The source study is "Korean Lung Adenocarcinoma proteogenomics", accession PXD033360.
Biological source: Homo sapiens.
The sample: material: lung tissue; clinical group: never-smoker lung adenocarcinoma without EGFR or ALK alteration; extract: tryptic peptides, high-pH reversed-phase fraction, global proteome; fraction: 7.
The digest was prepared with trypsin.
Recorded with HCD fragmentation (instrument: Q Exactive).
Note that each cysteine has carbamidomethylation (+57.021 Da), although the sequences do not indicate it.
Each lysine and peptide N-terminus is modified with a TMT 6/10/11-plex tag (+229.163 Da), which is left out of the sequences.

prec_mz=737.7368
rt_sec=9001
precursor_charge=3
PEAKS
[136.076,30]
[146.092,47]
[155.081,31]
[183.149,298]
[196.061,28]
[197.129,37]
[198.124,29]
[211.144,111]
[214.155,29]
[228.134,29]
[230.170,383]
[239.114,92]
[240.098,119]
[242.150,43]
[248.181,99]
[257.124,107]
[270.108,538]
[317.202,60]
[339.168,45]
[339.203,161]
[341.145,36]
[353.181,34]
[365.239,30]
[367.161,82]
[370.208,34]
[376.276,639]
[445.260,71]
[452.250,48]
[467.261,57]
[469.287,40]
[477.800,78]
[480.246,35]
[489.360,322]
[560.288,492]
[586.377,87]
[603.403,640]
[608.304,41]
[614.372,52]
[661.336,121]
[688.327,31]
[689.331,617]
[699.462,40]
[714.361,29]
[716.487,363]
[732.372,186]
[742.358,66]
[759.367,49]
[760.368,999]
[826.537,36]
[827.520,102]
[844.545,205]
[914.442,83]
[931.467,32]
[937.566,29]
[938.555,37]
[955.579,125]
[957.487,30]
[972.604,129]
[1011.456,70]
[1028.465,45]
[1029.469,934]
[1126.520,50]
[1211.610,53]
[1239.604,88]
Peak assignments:
| m/z | ion |
|---|---|
| 376.28 | y1 |
| 489.36 | y2 |
| 603.40 | y3 |
| 716.49 | y4 |
| 844.55 | y5 |
| 972.60 | y6 |
| 317.20 | b1 |
| 445.26 | b2 |
| 560.29 | b3 |
| 689.33 | b4 |
| 760.37 | b5 |
| 914.44 | b7 |
| 1029.47 | b8 |
| 1126.52 | b9 |
| 1239.60 | b10 |
| 586.38 | y3-NH3 |
| 699.46 | y4-NH3 |
| 827.52 | y5-NH3 |
| 955.58 | y6-NH3 |
| 742.36 | b5-H2O |
| 1011.46 | b8-H2O |
| 661.34 | a4 |
| 732.37 | a5 |
| 1211.61 | a10 |
| 155.08 | int PG |
| 183.15 | int PI-CO |
| 211.14 | int PI |
| 214.16 | int IQ-CO |
| 228.13 | int LN |
| 242.15 | int IQ |
| 257.12 | int QQ |
| 270.11 | int PGD |
| 339.20 | int PIQ |
| 341.15 | int APGD |
| 367.16 | int PGDP |
| 370.21 | int IQQ |
| 467.26 | int PIQQ |
| 480.25 | int PGDPI |
| 608.30 | int PGDPIQ |
| 230.17 | cleaved tag |
Likeliest peptide: SQDEAPGDPIQQLNLK, confident, 99%
PTMs: only the fixed ones
Chemical formula: C90[13C]8H161N23[15N]2O32
Precursor mass error: -2.8 ppm
Share of listed intensity explained: 88%
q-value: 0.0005
Protein: Fermitin family homolog 3 (FERMT3, Q86UX7)
Protein positions: 390-405
Precursor neutral mass: 2210.189 Da